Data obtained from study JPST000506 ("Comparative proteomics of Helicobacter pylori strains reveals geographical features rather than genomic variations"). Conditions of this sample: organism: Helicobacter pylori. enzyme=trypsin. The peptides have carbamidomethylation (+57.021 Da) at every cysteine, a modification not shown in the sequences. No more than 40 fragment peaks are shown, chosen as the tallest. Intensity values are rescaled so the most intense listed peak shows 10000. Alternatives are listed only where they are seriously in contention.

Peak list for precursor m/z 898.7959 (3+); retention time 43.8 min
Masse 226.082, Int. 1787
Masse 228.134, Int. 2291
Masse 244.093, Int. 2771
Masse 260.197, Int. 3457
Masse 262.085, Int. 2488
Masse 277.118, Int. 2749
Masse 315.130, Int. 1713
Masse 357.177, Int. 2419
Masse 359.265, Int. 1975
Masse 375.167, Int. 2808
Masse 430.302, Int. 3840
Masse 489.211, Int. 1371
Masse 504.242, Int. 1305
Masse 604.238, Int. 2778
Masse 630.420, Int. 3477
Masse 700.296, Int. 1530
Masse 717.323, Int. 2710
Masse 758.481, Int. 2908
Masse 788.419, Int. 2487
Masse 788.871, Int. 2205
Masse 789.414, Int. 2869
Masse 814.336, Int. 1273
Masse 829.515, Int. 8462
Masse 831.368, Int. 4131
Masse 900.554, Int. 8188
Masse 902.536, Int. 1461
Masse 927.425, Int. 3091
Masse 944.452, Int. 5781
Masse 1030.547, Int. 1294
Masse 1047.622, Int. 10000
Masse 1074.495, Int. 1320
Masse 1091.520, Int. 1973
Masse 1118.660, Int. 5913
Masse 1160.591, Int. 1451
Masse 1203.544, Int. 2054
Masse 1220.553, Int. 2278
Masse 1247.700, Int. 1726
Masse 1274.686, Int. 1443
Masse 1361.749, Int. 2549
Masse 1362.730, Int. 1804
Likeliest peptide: M[Oxidation]NLNDINLFELNEAFAAQSLAVLK - low or M[Oxidation]NLNDINLFELNEAFAAQSIAVLK - low or M[Oxidation]NINDINLFELNEAFAAQSIAVLK - very low
Neutral mass: 2693.366 Da
Marked peaks (best match): y2 +LK 260.197 | y3 +V 359.265 | y4 +A 430.302 | y6 +SL 630.420 | y7 +Q 758.481 | y8 +A 829.515 | y9 +A 900.554 | y10 +F 1047.622 | y11 +A 1118.660 | y12 +E 1247.700 | y13 +N 1361.749 | b2 +M[Oxidation]N 262.085 | b3 +L 375.167 | b4 +N 489.211 | b5 +D 604.238 | b6 +I 717.323 | b7 +N 831.368 | b8 +L 944.452 | b9 +F 1091.520 | b10 +E 1220.553 | b6-NH3 700.296 | b7-NH3 814.336 | b8-NH3 927.425 | b9-NH3 1074.495 | b10-NH3 1203.544 | NE-H2O internal 226.082 | NL internal 228.134 | NE internal 244.093 | FE internal 277.118 | NEA internal 315.130 | ELN internal 357.177 | NLFE internal 504.242